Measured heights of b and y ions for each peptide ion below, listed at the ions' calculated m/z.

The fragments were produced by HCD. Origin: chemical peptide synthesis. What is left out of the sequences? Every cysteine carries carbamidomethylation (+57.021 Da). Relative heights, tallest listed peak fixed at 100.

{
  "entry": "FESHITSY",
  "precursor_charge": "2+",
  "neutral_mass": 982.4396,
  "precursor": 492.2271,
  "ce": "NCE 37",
  "msms": [[182.081,100.0,"y1"],[251.108,9.0,"b4++"],[269.113,41.0,"y2"],[277.118,11.0,"b2"],[370.161,3.0,"y3"],[501.209,49.0,"b4"],[614.293,17.0,"b5"],[620.304,3.0,"y5"],[707.336,3.0,"y6"],[715.341,7.0,"b6"],[802.373,3.0,"b7"]]
}

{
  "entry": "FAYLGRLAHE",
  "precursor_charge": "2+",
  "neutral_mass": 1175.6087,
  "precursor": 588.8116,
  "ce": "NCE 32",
  "msms": [[219.113,49.0,"b2"],[285.119,37.0,"y2"],[356.156,6.0,"y3"],[382.176,24.0,"b3"],[479.759,46.0,"y8++"],[515.285,30.0,"b9++"],[682.363,76.0,"y6"],[708.383,10.0,"b6"],[795.447,79.0,"y7"],[821.467,6.0,"b7"],[892.504,60.0,"b8"],[958.510,100.0,"y8"],[1029.563,35.0,"b9"]]
}

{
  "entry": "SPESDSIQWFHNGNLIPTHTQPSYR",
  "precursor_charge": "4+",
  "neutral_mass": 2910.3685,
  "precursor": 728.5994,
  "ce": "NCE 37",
  "msms": [[175.119,12.0,"y1"],[185.092,35.0,"b2"],[314.135,18.0,"b3"],[425.214,2.0,"y3"],[444.720,15.0,"y7++"],[495.244,6.0,"y8++"],[516.194,7.0,"b5"],[522.267,36.0,"y4"],[543.770,20.0,"y9++"],[600.312,2.0,"y10++"],[603.226,3.0,"b6"],[650.326,20.0,"y5"],[656.854,1.0,"y11++"],[716.310,2.0,"b7"],[743.323,2.0,"b13++"],[751.373,39.0,"y6"],[799.401,5.0,"y20+++"],[844.368,2.0,"b8"],[867.937,5.0,"y15++"],[888.432,15.0,"y7"],[913.429,1.0,"b16++"],[941.471,4.0,"y16++"],[989.480,11.0,"y8"],[1034.511,2.0,"y17++"],[1086.533,100.0,"y9"],[1198.598,2.0,"y20++"],[1199.617,6.0,"y10"],[1426.744,2.0,"y12"],[1483.765,2.0,"y13"],[1597.808,2.0,"y14"]]
}

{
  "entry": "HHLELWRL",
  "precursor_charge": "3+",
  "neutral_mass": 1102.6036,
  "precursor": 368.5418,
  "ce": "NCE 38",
  "msms": [[132.102,2.0,"y1"],[138.066,10.0,"b2++"],[259.130,2.0,"b4++"],[275.125,100.0,"b2"],[288.203,13.0,"y2"],[388.209,14.0,"b3"],[474.282,65.0,"y3"],[517.252,6.0,"b4"],[587.366,18.0,"y4"],[716.409,5.0,"y5"]]
}

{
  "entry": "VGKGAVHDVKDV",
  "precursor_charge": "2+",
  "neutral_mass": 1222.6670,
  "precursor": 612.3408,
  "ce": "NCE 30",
  "msms": [[361.208,37.0,"y3"],[382.706,25.0,"b8++"],[413.251,21.0,"b5"],[460.277,23.0,"y4"],[496.288,77.0,"b10++"],[512.319,35.0,"b6"],[534.296,39.0,"y10++"],[553.801,100.0,"b11++"],[562.807,90.0,"y11++"],[649.378,24.0,"b7"],[712.362,19.0,"y6"],[764.405,51.0,"b8"],[863.473,63.0,"b9"],[939.489,43.0,"y9"]]
}